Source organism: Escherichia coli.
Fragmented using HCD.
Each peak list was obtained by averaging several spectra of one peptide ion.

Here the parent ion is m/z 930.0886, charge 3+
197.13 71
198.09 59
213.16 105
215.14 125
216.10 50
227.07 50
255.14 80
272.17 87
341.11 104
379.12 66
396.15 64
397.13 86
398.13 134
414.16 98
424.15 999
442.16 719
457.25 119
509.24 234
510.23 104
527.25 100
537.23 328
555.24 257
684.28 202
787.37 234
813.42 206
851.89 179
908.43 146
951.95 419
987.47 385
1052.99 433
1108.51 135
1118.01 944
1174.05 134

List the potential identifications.
1) Q(pyro)DNTIEMASLESC(cam)IREDLNENAPR 0.99

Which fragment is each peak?
197.13 internal TI-H2O, 198.09 internal NT-H2O, 215.14 internal TI, 216.10 internal NT, 227.07 b2, 255.14 y2-NH3, 272.17 y2, 341.11 b3, 414.16 a4, 424.15 b4-H2O, 442.16 b4, 457.25 y4, 527.25 a5, 537.23 b5-H2O, 555.24 b5, 684.28 b6, 787.37 y13++, 813.42 y7, 851.89 y14++, 908.43 y15++, 951.95 y16++, 987.47 y17++, 1052.99 y18++, 1108.51 y19-H2O++, 1174.05 y20++